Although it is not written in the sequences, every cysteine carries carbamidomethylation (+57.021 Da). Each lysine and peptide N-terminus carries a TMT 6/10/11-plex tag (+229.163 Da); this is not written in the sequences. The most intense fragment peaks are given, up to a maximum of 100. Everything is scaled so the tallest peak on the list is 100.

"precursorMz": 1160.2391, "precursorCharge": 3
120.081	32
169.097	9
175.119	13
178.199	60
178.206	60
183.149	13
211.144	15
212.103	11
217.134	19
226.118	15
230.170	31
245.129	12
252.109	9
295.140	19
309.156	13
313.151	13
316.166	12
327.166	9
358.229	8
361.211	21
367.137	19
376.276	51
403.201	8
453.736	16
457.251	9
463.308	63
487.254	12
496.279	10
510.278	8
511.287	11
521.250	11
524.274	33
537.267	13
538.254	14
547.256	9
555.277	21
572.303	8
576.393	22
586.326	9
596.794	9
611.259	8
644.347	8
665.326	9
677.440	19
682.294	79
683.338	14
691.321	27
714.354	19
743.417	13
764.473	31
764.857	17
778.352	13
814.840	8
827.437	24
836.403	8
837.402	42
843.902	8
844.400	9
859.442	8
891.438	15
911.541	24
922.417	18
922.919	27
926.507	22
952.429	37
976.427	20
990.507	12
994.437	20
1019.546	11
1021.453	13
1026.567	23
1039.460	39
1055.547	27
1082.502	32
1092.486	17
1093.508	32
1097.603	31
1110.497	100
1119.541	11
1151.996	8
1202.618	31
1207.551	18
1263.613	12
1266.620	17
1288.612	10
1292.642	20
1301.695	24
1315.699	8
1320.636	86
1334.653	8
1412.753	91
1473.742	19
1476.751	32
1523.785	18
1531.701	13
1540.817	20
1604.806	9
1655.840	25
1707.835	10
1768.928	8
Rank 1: MYPTDDSAPLPAGTLDQPLFEVIQEAM(ox)QR
How sure: secure
Runners-up: none in contention
Mods: oxidation on M27
Theoretical neutral mass: 3477.6999 Da
Error: -1.3 ppm
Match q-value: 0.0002
Species: Mus musculus
Precursor neutral mass: 3477.695 Da
Residues the ladder does not order: P3-D5, P11-D16, P18-L19, Q24-E25, A26-Q28
Peak annotations: F immonium at 120.081 | y1 at 175.119 | internal PAG at 226.118 | cleaved tag at 230.170 | internal PAGT at 327.166 | b1 at 361.211 | y4-CH4SO at 457.251 | internal PLFE at 487.254 | a2 at 496.279 | y4 at 521.250 | b2 at 524.274 | internal PAGTLD at 555.277 | internal PLFEV at 586.326 | y6-CH4SO at 714.354 | y6 at 778.352 | y7-CH4SO at 827.437 | b5 at 837.402 | y7 at 891.438 | y8-CH4SO at 926.507 | b6 at 952.429 | y8 at 990.507 | b7-H2O at 1021.453 | b7 at 1039.460 | y9-CH4SO at 1055.547 | a8 at 1082.502 | b8-H2O at 1092.486 | b8 at 1110.497 | y9 at 1119.541 | y10-CH4SO at 1202.618 | b9 at 1207.551 | y10 at 1266.620 | a10 at 1292.642 | y11-CH4SO at 1315.699 | b10 at 1320.636 | y12-CH4SO at 1412.753 | y12 at 1476.751 | y13-CH4SO at 1540.817 | y13 at 1604.806 | y14-CH4SO at 1655.840 | y15-CH4SO at 1768.928

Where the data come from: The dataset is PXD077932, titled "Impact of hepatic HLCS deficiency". The origin of the sample is Mus musculus. Experimental condition: run type: fraction series; material: liver; genotype: Hlcs floxed; time: 24 h fasted; tmt mix: eGFP-injected control and iCre-injected Hlcs liver knockout; fraction: 2. Proteolytic enzyme: trypsin. Spectra were recorded on Orbitrap Fusion Lumos using HCD fragmentation.